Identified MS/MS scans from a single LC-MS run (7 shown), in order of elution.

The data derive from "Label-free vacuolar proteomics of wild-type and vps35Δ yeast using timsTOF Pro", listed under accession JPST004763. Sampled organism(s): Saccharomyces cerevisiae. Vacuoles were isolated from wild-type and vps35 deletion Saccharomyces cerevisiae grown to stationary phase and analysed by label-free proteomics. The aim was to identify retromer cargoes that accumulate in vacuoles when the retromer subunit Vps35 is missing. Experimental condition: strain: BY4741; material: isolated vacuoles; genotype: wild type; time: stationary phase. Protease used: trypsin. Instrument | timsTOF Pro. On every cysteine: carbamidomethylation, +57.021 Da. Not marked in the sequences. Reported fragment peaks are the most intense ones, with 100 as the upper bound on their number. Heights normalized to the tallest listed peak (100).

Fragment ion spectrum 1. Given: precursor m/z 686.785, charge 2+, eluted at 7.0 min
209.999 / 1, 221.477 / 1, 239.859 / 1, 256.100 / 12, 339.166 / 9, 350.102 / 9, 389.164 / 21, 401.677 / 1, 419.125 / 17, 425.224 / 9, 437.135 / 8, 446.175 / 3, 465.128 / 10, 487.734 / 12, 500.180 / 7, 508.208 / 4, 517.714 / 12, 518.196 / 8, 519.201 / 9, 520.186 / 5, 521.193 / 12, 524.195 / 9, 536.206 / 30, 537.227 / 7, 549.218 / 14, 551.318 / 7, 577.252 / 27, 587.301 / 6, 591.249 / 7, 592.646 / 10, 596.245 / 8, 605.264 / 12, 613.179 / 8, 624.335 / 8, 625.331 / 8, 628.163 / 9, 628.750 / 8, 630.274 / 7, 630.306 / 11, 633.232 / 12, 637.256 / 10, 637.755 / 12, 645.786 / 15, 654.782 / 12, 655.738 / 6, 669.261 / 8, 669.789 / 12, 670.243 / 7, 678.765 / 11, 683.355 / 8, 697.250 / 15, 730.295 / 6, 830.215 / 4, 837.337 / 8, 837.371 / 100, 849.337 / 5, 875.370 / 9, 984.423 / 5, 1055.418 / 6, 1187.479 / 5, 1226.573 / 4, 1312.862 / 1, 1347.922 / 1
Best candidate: VSDSM[Oxidation]PYGDGSNK
Certainty: fairly high
Runners-up: none
Bonds covered: 4 of 12
Marked peaks: [(350.10, "internal-DSM[Oxidation]"), (389.16, "b4"), (437.14, "internal-SDSM[Oxidation]"), (508.21, "a5"), (518.20, "b5-18"), (536.21, "b5"), (577.25, "y6"), (628.75, "y12-17^2"), (637.26, "y12^2"), (637.76, "y12^2 isotope"), (837.37, "y8"), (984.42, "y9")]

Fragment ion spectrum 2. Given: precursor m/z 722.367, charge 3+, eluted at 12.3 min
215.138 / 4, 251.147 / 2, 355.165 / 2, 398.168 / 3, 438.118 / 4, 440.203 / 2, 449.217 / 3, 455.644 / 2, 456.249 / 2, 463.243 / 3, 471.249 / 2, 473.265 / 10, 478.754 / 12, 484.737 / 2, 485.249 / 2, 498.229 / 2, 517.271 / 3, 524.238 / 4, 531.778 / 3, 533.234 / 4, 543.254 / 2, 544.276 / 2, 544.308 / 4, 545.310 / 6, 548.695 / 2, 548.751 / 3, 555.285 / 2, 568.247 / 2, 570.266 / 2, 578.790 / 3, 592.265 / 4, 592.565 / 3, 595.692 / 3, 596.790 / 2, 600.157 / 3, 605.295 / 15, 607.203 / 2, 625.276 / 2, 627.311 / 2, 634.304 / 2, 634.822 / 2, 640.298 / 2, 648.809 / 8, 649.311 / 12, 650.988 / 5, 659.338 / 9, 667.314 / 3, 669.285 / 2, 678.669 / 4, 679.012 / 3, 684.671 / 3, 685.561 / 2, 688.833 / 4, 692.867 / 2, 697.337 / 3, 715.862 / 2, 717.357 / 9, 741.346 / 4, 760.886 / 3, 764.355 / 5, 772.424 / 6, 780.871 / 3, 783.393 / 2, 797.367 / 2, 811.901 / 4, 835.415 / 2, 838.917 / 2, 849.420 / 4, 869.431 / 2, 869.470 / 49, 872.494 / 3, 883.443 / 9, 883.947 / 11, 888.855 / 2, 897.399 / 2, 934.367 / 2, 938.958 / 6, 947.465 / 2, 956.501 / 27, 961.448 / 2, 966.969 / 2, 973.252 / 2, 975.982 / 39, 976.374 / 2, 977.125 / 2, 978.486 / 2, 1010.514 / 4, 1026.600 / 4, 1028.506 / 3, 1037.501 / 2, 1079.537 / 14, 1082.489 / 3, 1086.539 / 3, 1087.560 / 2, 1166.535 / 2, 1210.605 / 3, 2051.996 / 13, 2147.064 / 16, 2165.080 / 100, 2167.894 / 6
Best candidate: ITGQASSHLNAESPLDAPSAAK
Certainty: high
Runners-up: none
Bonds covered: 14 of 21
Marked peaks: [(215.14, "b2"), (456.25, "y5-17"), (471.25, "b5"), (473.27, "y5"), (478.75, "y10^2"), (531.78, "b11-18^2"), (544.31, "y6"), (578.79, "y12^2"), (596.79, "b12-17^2"), (605.30, "b12^2"), (627.31, "b7-18"), (640.30, "b13-17^2"), (648.81, "b13^2"), (649.31, "b13^2 isotope"), (650.99, "y20^3"), (659.34, "y7"), (684.67, "y21^3"), (688.83, "b14-17^2"), (697.34, "b14^2"), (760.89, "y15^2"), (764.36, "b8-18"), (772.42, "y8"), (838.92, "y17-18^2"), (869.47, "y9"), (883.44, "y18^2"), (883.95, "y18^2 isotope"), (938.96, "b19^2"), (947.47, "y19^2"), (956.50, "y10"), (966.97, "y20-18^2"), (975.98, "y20^2"), (2052.00, "y21"), (2165.08, "prec")]

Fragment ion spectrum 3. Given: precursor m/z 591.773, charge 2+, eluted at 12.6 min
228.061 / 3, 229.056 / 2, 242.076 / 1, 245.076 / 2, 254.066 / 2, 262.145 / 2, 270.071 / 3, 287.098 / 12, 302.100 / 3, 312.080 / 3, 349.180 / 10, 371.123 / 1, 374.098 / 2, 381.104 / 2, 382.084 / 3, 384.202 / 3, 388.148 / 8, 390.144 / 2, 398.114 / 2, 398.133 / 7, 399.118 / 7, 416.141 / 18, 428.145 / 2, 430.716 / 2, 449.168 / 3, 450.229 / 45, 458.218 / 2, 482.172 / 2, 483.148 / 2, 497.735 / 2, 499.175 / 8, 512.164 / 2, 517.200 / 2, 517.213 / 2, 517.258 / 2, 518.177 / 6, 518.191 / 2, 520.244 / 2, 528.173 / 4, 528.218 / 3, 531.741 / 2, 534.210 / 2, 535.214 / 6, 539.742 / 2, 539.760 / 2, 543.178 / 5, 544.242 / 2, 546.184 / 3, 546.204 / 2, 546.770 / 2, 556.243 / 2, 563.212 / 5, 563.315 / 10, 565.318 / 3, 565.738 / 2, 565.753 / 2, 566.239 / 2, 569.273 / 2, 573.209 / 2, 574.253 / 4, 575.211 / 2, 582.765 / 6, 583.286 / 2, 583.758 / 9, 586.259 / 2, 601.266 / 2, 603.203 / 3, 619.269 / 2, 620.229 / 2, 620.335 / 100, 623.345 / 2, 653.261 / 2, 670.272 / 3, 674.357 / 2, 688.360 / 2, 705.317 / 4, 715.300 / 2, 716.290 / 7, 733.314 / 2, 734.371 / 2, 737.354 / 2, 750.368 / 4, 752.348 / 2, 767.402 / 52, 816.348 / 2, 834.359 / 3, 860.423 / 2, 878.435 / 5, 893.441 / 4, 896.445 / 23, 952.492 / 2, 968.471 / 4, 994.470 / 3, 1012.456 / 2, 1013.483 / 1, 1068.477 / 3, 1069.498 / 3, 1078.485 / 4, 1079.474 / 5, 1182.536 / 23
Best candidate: NGDEFGLTSSR
Certainty: high
Runners-up: none
Bonds covered: 6 of 10
Marked peaks: [(245.08, "internal-DE"), (270.07, "b3-17"), (287.10, "b3"), (302.10, "internal-GDE"), (349.18, "y3"), (384.20, "y7^2"), (388.15, "a4"), (398.13, "b4-18"), (399.12, "b4-17"), (416.14, "b4"), (449.17, "internal-GDEF"), (450.23, "y4"), (535.21, "a5"), (546.18, "b5-17"), (563.21, "b5"), (563.32, "y5"), (582.77, "prec-18^2"), (603.20, "b6-17"), (620.23, "b6"), (620.34, "y6"), (705.32, "a7"), (715.30, "b7-18"), (716.29, "b7-17"), (733.31, "b7"), (750.37, "y7-17"), (767.40, "y7"), (816.35, "b8-18"), (834.36, "b8"), (878.44, "y8-18"), (896.45, "y8"), (1182.54, "prec")]

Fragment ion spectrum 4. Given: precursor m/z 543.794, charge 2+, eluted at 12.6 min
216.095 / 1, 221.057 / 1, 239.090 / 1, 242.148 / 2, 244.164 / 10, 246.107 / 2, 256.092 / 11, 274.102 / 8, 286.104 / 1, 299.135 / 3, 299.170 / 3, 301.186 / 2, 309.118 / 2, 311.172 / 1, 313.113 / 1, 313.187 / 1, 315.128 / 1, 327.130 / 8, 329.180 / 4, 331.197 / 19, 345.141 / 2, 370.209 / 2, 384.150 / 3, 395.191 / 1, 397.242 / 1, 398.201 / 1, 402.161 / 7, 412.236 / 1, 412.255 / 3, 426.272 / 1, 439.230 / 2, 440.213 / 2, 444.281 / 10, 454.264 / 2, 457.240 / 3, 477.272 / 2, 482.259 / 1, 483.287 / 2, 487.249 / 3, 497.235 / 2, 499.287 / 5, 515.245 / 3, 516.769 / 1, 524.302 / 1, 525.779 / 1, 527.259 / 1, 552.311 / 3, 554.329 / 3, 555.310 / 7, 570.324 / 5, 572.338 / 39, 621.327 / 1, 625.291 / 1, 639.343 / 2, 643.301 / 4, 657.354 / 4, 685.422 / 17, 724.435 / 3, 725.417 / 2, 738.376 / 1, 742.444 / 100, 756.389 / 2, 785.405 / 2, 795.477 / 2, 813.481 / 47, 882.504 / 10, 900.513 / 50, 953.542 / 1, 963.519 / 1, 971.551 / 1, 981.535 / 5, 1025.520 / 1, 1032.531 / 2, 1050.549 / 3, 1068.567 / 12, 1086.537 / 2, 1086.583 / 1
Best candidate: SEQGILNTPK
Certainty: fairly high
Runners-up: none
Bonds covered: 4 of 9
Marked peaks: [(216.10, "internal-NT"), (244.16, "y2"), (299.17, "internal-QGI"), (311.17, "internal-LNT-18"), (315.13, "internal-EQG"), (327.13, "b3-18"), (329.18, "internal-LNT"), (345.14, "b3"), (384.15, "b4-18"), (402.16, "b4"), (412.26, "internal-QGIL"), (487.25, "a5"), (497.24, "b5-18"), (515.25, "b5"), (554.33, "y5-18"), (555.31, "y5-17"), (572.34, "y5"), (685.42, "y6"), (724.44, "y7-18"), (725.42, "y7-17"), (742.44, "y7"), (981.54, "y9-18")]

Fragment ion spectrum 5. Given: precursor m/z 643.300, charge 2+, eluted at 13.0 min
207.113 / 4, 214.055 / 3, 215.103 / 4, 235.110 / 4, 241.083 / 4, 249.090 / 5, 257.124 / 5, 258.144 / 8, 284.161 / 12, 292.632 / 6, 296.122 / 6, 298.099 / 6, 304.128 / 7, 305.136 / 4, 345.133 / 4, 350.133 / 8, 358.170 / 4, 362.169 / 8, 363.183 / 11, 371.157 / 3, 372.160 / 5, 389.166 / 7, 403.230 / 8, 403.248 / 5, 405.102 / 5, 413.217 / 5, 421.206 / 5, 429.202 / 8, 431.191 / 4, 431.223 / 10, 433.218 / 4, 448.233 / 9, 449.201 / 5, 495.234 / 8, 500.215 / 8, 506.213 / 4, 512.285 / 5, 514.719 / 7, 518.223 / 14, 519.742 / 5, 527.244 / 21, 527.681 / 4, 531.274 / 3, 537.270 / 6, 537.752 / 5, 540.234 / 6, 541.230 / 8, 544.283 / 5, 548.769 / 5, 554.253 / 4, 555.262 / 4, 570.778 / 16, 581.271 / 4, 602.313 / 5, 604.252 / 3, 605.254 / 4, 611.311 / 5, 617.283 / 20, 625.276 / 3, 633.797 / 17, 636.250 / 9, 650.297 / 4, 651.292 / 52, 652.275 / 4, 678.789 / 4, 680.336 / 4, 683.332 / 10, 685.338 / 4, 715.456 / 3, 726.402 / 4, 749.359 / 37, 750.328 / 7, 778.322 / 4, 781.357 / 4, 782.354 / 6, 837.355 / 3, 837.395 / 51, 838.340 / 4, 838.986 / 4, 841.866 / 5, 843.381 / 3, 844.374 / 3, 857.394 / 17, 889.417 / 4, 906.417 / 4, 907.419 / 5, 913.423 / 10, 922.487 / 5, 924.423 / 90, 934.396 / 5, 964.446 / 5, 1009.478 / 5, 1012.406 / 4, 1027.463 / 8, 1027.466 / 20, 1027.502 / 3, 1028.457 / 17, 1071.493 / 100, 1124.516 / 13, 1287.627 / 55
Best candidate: DVFSSVDSQSSK
Certainty: high
Runners-up: none
Bonds covered: 6 of 11
Marked peaks: [(215.10, "b2"), (362.17, "b3"), (389.17, "internal-SSVD"), (421.21, "a4"), (431.19, "b4-18"), (431.22, "y4-18"), (449.20, "b4"), (518.22, "b5-18"), (527.24, "y10-18^2"), (617.28, "b6-18"), (651.29, "y6"), (750.33, "b7"), (837.36, "b8"), (837.40, "y8"), (906.42, "y9-18"), (907.42, "y9-18 isotope"), (924.42, "y9"), (1071.49, "y10")]

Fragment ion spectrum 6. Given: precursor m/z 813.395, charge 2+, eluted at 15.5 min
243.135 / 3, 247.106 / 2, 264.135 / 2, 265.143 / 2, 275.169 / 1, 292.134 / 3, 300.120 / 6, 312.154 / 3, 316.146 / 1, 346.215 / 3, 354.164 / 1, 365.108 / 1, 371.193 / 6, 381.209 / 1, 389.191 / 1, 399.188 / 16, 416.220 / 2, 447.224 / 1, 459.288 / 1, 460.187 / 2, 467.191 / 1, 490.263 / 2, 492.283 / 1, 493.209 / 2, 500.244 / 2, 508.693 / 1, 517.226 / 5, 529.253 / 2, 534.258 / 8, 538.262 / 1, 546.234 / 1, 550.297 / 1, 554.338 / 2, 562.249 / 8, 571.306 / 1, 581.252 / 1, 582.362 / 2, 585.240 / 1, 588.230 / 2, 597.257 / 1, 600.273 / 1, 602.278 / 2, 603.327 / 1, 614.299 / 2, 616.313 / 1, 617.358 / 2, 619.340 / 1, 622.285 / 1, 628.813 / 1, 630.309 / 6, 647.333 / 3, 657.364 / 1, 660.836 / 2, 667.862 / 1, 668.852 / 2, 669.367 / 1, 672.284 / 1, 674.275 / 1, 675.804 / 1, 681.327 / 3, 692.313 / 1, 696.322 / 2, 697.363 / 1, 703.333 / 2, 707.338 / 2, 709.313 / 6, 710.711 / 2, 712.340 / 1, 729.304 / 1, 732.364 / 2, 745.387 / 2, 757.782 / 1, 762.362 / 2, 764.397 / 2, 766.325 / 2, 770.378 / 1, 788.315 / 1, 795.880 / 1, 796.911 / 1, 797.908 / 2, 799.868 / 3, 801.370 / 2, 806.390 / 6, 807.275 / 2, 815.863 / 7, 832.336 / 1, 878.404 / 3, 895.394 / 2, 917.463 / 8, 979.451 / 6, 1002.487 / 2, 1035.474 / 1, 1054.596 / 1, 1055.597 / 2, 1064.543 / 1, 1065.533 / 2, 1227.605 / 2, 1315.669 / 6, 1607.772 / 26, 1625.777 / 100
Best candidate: SPDVYFGENGTIAAGK
Certainty: high
Runners-up: none
Bonds covered: 9 of 15
Marked peaks: [(275.17, "y3"), (300.12, "b3"), (346.22, "y4"), (371.19, "a4"), (399.19, "b4"), (459.29, "y5"), (534.26, "a5"), (562.25, "b5"), (614.30, "y12^2"), (617.36, "y7"), (681.33, "a6"), (709.31, "b6"), (712.34, "y14-18^2"), (895.39, "b8"), (917.46, "y10"), (1064.54, "y11"), (1227.61, "y12"), (1625.78, "prec")]

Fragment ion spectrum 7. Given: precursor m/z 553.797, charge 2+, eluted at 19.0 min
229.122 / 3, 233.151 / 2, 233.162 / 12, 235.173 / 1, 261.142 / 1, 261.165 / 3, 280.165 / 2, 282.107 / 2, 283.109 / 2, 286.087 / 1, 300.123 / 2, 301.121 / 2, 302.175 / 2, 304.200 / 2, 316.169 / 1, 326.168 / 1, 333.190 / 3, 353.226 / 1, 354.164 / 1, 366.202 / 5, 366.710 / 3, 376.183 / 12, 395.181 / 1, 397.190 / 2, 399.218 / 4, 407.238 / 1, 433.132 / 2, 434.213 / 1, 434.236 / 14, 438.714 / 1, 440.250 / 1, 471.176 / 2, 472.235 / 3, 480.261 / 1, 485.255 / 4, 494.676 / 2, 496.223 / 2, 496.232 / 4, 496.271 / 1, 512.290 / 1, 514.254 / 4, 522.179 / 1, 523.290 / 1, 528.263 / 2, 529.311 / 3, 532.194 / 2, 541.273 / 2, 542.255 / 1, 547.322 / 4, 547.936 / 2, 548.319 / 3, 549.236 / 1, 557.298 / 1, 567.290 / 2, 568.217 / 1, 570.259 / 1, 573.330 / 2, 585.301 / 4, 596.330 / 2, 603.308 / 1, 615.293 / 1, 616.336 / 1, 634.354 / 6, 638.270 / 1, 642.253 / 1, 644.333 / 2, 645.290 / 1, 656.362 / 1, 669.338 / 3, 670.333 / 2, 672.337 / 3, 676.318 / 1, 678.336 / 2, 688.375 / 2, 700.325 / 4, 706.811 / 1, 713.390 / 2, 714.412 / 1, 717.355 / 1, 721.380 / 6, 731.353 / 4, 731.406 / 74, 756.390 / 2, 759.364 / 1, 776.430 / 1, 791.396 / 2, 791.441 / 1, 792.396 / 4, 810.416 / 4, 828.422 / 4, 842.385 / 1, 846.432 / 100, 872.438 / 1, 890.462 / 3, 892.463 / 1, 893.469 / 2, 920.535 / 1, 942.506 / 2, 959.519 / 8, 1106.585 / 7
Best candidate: FIDPSLTWK
Certainty: high
Runners-up: none
Bonds covered: 7 of 8
Marked peaks: [(233.16, "a2"), (326.17, "internal-IDP"), (333.19, "y2"), (366.20, "y6^2"), (376.18, "b3"), (434.24, "y3"), (480.26, "y8^2"), (529.31, "y4-18"), (542.26, "b5-18"), (547.32, "y4"), (585.30, "internal-PSLTW"), (634.35, "y5"), (713.39, "y6-18"), (731.41, "y6"), (756.39, "b7-18"), (828.42, "y7-18"), (846.43, "y7"), (959.52, "y8"), (1106.59, "prec")]